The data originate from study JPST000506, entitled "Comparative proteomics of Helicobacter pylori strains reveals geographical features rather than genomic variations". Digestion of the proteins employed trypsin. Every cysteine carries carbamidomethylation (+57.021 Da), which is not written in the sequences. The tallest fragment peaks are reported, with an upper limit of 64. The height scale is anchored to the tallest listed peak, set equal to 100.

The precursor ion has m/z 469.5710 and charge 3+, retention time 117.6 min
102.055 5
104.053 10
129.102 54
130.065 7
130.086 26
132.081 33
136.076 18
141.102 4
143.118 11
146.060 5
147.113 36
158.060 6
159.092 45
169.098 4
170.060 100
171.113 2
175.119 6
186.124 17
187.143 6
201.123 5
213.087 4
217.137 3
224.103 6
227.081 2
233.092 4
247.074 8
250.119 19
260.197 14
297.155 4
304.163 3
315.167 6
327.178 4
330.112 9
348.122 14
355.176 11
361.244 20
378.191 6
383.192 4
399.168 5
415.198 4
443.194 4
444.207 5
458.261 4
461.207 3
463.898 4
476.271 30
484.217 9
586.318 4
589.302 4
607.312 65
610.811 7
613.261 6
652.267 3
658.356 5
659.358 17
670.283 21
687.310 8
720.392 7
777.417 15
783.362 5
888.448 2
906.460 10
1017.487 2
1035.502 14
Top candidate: WGKEEGIMDTIK
Match confidence: confident
Lower-ranked matches: none close
Modified residues: none
Calculated mass: 1405.6912 Da
Share of listed intensity explained: 64%
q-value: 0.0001
Observed mass: 1405.691 Da
Order taken from the database: G2-K3
Annotated peaks: 607.312 y5, 129.102 y1-18, 159.092 immonium W, 147.113 y1, 476.271 y4, 130.086 y1-17, 670.283 b6-17, 361.244 y3, 186.124 internal-GK, 777.417 y7, 348.122 internal-MDT, 260.197 y2, 1035.502 y9, 143.118 internal-GI-28, 355.176 b3-17, 906.460 y8, 104.053 immonium M, 484.217 b4-17, 330.112 internal-MDT-18, 687.310 b6, 247.074 internal-MD, 610.811 y11^2, 720.392 y6, 613.261 b5-17, 315.167 internal-GKE, 444.207 internal-GKEE, 102.055 immonium E, 783.362 b7-17, 463.898 precursor-17^3, 458.261 y4-18, 297.155 internal-GKE-18, 589.302 y5-18, 461.207 internal-IMDT, 304.163 y5^2, 888.448 y8-18, 1017.487 y9-18, 171.113 internal-GI